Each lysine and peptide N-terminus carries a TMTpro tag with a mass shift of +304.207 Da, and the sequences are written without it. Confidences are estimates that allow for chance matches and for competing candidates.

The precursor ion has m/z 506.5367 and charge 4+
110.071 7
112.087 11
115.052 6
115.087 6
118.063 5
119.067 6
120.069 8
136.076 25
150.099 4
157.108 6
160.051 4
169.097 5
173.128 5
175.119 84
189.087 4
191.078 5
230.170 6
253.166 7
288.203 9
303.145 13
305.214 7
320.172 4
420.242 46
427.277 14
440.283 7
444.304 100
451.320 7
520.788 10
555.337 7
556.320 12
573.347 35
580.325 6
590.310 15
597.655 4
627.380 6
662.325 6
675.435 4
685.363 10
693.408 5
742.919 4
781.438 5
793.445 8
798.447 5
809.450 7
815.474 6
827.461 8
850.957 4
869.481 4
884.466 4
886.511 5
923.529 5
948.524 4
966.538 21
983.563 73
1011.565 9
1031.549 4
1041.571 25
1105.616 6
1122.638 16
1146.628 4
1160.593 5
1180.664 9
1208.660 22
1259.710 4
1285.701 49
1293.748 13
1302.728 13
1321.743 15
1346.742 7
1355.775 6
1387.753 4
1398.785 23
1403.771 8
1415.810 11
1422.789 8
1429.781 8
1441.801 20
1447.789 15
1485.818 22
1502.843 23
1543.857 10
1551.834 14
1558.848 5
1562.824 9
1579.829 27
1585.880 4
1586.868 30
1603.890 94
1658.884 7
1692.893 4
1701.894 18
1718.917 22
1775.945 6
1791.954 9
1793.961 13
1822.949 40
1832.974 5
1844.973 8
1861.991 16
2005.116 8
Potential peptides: {"DTSLYRPALEELRR": "99%"}
PTMs: only the fixed ones; Formula: C82[13C]7H148N24[15N]2O27; Calculated monoisotopic mass: 2022.1183 Da; Precursor mass error: -0.3 ppm; Bonds covered: 12 of 13; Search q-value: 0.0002; Organism: Mus musculus; Precursor neutral mass: 2022.118 Da; Order not shown by the fragments: L12-R13
Marked peaks: y1 (175.119), y3 (444.304), y4 (573.347), y6 (815.474), y7 (886.511), y8 (983.563), y10 (1302.728), y11 (1415.810), y12 (1502.843), y13 (1603.890), b1 (420.242), b5 (884.466), b6(2+) (520.788), b8 (1208.660), b9 (1321.743), b11 (1579.829), y1-H2O (157.108), y3-NH3 (427.277), y4-H2O (555.337), y4-NH3 (556.320), y5-NH3 (685.363), y6-NH3 (798.447), y7-NH3 (869.481), y8-NH3 (966.538), y9-NH3 (1122.638), y10-NH3 (1285.701), y11-NH3 (1398.785), y12-NH3 (1485.818), y12-H2O(2+) (742.919), y13-H2O (1585.880), y13-NH3 (1586.868), y13-H2O(2+) (793.445), b3-H2O (590.310), a3 (580.325), a8 (1180.664), a9 (1293.748), a11 (1551.834), internal-PA (169.097), internal-TS (189.087), internal-YR (320.172), Imm-R-NH3 (112.087), Imm-Y (136.076), intact tag (305.214)

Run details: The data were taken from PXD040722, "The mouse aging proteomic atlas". Organism: Mus musculus. Digestion of the proteins employed trypsin. MS/MS acquired on Orbitrap Fusion Lumos.